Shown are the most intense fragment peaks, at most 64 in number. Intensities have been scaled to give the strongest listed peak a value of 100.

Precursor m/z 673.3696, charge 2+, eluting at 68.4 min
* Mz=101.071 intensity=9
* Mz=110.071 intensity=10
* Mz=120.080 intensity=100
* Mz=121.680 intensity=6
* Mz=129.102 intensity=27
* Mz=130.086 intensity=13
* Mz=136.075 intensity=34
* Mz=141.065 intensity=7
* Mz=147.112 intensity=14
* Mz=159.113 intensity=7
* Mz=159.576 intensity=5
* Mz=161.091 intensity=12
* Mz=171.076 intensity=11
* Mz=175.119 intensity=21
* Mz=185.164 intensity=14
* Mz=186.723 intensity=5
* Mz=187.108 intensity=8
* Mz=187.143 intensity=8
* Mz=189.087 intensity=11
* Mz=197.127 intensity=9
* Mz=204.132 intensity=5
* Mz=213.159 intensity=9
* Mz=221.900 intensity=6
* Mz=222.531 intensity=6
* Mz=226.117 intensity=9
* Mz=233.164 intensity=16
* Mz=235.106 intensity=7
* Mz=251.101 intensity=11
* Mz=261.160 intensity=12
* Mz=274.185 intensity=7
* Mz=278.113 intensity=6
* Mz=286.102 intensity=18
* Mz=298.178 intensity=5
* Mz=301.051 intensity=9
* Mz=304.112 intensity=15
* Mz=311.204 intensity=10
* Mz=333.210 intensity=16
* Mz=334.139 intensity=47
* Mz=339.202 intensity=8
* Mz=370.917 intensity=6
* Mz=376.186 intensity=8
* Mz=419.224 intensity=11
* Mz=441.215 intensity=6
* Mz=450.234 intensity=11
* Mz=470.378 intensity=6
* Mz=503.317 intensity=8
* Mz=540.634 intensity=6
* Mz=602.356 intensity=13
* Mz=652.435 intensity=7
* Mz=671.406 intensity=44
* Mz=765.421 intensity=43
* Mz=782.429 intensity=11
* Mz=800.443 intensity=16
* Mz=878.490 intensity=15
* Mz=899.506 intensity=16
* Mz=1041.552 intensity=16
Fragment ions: y1 (147.112), y3 (333.210), y5 (503.317), y7 (671.406), y8 (800.443), y9 (899.506), b3 (334.139), y1-H2O (129.102), y1-NH3 (130.086), y8-H2O (782.429), internal PAG (226.117), internal PAGI (339.202), internal DFL (376.186), F immonium (120.080)
Peptide matches:
1. ADFLVEPAGISVK, probability 0.99
Modifications: none
Theoretical neutral mass: 1344.7289 Da
Error: -3.2 ppm
Bond coverage: 7 of 12
Source protein: HEXXH motif domain-containing protein (NITMOv2_3665, A0A0K2GHG4)
Residues: 210-222
Organism: Nitrospira moscoviensis

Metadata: This one is from Nitrospira moscoviensis. Conditions of this sample: run type: fraction series; strain: M-1; genome: NZ_CP011801.1; material: cells; medium: NOB mineral salts medium with nitrite; setting: membrane bioreactor, steady state; extract: soluble protein fraction, high pH reversed-phase fractionated; fraction: high pH fraction 4. Protein digestion was performed with trypsin. The experiment used Q Exactive as its mass spectrometer.